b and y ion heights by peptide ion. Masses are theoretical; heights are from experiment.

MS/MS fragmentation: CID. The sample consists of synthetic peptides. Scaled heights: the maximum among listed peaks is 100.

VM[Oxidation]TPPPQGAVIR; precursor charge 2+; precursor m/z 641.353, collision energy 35
247.111 20 <b2+>
288.203 4 <y2+>
322.198 1 <y6++>
348.159 36 <b3+>
370.724 2 <y7++>
387.271 5 <y3+>
419.251 7 <y8++>
445.212 1 <b4+>
458.309 6 <y4+>
467.777 74 <y9++>
515.330 5 <y5+>
518.301 35 <y10++>
542.264 4 <b5+>
591.819 8 <y11++>
740.441 4 <y7+>
767.376 2 <b7+>
824.397 4 <b8+>
837.494 12 <y8+>
895.434 3 <b9+>
934.547 100 <y9+>
994.503 4 <b10+>
1035.595 50 <y10+>
1107.587 5 <b11+>
1182.630 1 <y11+>

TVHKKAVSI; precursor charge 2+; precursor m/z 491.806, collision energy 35
201.123 3 <b2+>
219.134 10 <y2+>
259.171 1 <y5++>
297.690 1 <b5++>
323.218 1 <y6++>
333.208 1 <b6++>
338.182 7 <b3+>
382.742 16 <b7++>
391.748 100 <y7++>
426.259 13 <b8++>
441.282 4 <y8++>
466.277 2 <b4+>
517.334 5 <y5+>
594.372 2 <b5+>
645.429 15 <y6+>
665.409 3 <b6+>
764.478 14 <b7+>
782.488 15 <y7+>

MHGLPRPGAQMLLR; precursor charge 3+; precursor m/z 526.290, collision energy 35
163.568 1 <b3++>
175.119 2 <y1+>
201.147 1 <y3++>
220.110 1 <b4++>
266.667 1 <y4++>
268.636 1 <b5++>
269.107 18 <b2+>
288.203 1 <y2+>
326.128 3 <b3+>
330.697 1 <y5++>
346.687 1 <b6++>
366.215 1 <y6++>
395.213 1 <b7++>
401.287 1 <y3+>
423.724 1 <b8++>
439.212 3 <b4+>
443.252 1 <y8++>
459.242 1 <b9++>
532.328 1 <y4+>
536.265 1 <b5+>
569.829 23 <y10++>
588.792 1 <b11++>
626.371 9 <y11++>
645.334 1 <b12++>
654.882 100 <y12++>
660.386 1 <y5+>
692.366 1 <b6+>
701.876 1 <b13++>
723.412 13 <y13++>
731.423 2 <y6+>
788.445 1 <y7+>
789.419 1 <b7+>
846.440 1 <b8+>
885.497 1 <y8+>
1041.599 1 <y9+>
1045.536 1 <b10+>
1176.577 1 <b11+>
1289.661 1 <b12+>

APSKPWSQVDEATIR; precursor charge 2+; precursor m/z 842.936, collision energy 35
256.129 2 <b3+>
288.203 1 <y2+>
384.224 8 <b4+>
389.251 1 <y3+>
402.217 1 <y7++>
460.288 4 <y4+>
466.246 1 <y8++>
481.277 1 <b5+>
491.261 1 <b9++>
509.762 1 <y9++>
548.775 1 <b10++>
589.330 17 <y5+>
613.296 1 <b11++>
651.328 8 <y11++>
667.356 3 <b6+>
699.338 1 <b13++>
704.357 5 <y6+>
715.375 20 <y12++>
754.388 3 <b7+>
755.880 1 <b14++>
758.891 13 <y13++>
803.426 6 <y7+>
807.418 10 <y14++>
882.447 1 <b8+>
931.484 4 <y8+>
981.515 3 <b9+>
1018.516 12 <y9+>
1096.542 14 <b10+>
1204.596 7 <y10+>
1225.585 3 <b11+>
1296.622 1 <b12+>
1301.648 100 <y11+>
1397.670 1 <b13+>
1429.743 1 <y12+>
1510.754 2 <b14+>
1516.775 2 <y13+>